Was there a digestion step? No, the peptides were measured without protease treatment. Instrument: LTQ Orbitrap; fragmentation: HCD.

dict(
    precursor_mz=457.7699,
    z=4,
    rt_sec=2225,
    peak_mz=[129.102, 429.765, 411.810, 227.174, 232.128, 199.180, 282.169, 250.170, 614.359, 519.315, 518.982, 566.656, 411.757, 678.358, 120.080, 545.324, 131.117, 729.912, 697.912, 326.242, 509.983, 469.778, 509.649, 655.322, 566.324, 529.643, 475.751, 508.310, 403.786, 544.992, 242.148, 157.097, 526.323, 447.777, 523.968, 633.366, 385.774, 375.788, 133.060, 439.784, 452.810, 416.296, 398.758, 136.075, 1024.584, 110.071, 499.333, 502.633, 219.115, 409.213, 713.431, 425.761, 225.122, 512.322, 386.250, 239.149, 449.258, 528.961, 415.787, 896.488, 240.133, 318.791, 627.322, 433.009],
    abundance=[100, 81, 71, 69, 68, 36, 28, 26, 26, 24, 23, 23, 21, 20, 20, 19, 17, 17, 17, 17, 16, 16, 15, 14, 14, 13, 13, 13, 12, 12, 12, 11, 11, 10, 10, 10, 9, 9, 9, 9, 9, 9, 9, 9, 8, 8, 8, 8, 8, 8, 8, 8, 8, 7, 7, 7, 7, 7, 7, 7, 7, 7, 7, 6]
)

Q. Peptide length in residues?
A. Its length is 15 residues.

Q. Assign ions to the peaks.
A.
- 225.12: b2-NH3
- 242.15: b2
- 250.17: y4-CH4SO^2
- 282.17: y4^2
- 416.30: y3
- 469.78: b8^2
- 499.33: y4-CH4SO
- 526.32: b9^2
- 529.64: y13^3
- 545.32: y4-H2O
- 566.32: b14^3
- 566.66: b14^3 iso1
- 614.36: y5-CH4SO
- 633.37: b11^2
- 678.36: y5
- 697.91: y12-CH4SO^2
- 713.43: y6-CH4SO
- 729.91: y12^2

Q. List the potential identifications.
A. LQKNVRAQLVDM[Oxidation]KRL (prob. 99%)

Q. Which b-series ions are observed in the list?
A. b2, b8, b9, b11 and b14.

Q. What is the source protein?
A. Fibrinogen alpha chain (FGA, P02671), residues 155 to 169.

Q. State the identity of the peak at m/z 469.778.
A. What appears at m/z 469.778 is b8^2, namely the first 8 residues (LQKNVRAQ), charge 2+.

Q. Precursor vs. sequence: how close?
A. Theory gives m/z 457.7701; the error is then -0.4 ppm.